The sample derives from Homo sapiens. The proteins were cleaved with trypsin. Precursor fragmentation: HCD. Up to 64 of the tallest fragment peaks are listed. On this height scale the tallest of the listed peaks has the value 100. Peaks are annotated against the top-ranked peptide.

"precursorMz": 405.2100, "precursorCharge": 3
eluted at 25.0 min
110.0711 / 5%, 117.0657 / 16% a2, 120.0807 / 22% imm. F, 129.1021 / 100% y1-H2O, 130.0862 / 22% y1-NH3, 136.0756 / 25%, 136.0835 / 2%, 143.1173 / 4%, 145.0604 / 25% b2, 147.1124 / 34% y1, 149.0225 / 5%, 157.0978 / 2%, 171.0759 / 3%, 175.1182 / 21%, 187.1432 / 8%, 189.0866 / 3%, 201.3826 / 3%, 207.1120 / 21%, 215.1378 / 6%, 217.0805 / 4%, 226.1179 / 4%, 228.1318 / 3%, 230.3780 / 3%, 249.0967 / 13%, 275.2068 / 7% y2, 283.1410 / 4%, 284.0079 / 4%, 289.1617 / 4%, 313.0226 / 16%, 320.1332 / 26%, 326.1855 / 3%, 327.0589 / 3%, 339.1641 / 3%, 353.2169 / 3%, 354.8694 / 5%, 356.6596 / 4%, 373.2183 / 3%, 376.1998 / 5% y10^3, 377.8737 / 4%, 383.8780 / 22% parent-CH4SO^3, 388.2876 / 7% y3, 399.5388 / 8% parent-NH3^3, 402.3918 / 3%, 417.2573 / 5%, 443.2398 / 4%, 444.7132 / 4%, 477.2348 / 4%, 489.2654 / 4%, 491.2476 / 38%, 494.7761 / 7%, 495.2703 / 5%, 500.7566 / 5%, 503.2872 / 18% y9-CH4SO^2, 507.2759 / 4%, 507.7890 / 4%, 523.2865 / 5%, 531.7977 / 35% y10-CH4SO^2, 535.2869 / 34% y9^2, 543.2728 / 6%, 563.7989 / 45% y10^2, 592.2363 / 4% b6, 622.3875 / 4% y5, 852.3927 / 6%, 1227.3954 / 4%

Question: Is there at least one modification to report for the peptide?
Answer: Yes, the peptide is modified: oxidation on M6.

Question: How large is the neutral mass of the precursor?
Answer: Computed: 1212.608 Da. Method: (m/z − 1.00728) × 3.

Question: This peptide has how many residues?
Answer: Residue count: 11.

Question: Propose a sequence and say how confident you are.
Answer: SGGDKM[Oxidation]FSLKK 90%